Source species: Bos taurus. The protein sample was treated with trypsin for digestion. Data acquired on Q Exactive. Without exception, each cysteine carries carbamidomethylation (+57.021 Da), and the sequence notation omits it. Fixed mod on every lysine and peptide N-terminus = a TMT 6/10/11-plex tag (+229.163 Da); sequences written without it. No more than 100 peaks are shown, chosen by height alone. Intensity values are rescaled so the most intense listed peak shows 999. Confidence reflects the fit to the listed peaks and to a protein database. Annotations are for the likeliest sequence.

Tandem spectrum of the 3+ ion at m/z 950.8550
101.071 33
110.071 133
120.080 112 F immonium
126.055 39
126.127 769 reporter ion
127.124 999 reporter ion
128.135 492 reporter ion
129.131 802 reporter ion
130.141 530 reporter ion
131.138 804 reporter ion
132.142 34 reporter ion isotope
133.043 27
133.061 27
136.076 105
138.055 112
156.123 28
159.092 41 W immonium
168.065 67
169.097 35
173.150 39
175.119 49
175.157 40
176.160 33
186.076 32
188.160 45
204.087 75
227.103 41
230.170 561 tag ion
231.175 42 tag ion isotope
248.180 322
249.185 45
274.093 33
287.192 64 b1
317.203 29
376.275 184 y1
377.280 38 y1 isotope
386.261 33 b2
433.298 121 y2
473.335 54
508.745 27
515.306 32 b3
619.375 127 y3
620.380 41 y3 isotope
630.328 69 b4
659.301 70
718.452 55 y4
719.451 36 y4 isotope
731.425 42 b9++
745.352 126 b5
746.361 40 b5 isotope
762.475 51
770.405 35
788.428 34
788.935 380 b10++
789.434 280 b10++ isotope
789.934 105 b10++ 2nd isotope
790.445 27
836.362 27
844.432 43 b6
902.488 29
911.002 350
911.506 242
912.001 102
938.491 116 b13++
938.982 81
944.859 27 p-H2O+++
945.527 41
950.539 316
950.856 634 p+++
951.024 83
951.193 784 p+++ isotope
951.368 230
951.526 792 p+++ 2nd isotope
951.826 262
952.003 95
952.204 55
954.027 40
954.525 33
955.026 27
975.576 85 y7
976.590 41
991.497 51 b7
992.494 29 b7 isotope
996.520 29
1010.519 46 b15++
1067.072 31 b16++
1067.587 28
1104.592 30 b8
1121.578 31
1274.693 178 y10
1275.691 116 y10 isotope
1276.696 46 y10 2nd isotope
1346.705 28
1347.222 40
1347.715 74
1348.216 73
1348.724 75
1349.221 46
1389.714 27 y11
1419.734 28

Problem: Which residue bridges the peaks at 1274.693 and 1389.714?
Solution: With a residue mass of 115.027, aspartate (D) matches the gap of 115.021.

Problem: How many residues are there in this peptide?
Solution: Number of residues: 20.

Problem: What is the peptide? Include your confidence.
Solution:
#1 GVEDDVFIKDPSDGSIVWGK, 99%

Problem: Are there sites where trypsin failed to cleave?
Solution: Uncut after K9; total 1.

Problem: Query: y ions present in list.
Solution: y1, y2, y3, y4, y7, y10 and y11.